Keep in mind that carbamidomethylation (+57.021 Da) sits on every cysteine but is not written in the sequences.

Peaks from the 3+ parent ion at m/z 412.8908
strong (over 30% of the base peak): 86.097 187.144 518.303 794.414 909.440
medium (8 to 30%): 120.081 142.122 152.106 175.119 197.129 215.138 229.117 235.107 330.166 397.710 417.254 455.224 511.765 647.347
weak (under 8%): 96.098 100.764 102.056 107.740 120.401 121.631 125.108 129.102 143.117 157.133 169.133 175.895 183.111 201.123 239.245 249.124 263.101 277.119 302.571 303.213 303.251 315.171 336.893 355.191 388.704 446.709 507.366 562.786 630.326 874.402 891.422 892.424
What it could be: {"LTLDFETNKR": 0.99}
Modifications: none
Chemical formula: C54H89N15O18
Precursor error: -0.3 ppm
Explained intensity: 85%
Bond coverage: 8 of 9
Marked peaks:
ion	m/z
L/I immonium	86.097
a2	187.144
y7	909.440
y6	794.414
y4	518.303
b2	215.138
y6++	397.710
F immonium	120.081
y5	647.347
y7++	455.224
y1	175.119
DF-CO internal	235.107
b2-H2O	197.129
y8++	511.765
LD internal	229.117
TLD internal	330.166
y3	417.254
y5-H2O++	315.171
LD-CO internal	201.123
DF internal	263.101
y2	303.213
FE internal	277.119
y7-H2O	891.422
y6-H2O++	388.704
E immonium	102.056
y7-NH3++	446.709
FE-CO internal	249.124

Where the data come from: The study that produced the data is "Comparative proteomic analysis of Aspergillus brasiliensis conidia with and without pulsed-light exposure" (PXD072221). The sample analysed here came from Aspergillus brasiliensis CBS 101740. Sample conditions: strain: CBS 101740; material: conidia; treatment: pulsed light; dose: 1.24 J/cm2. The digestion used trypsin. Instrument = Q Exactive HF.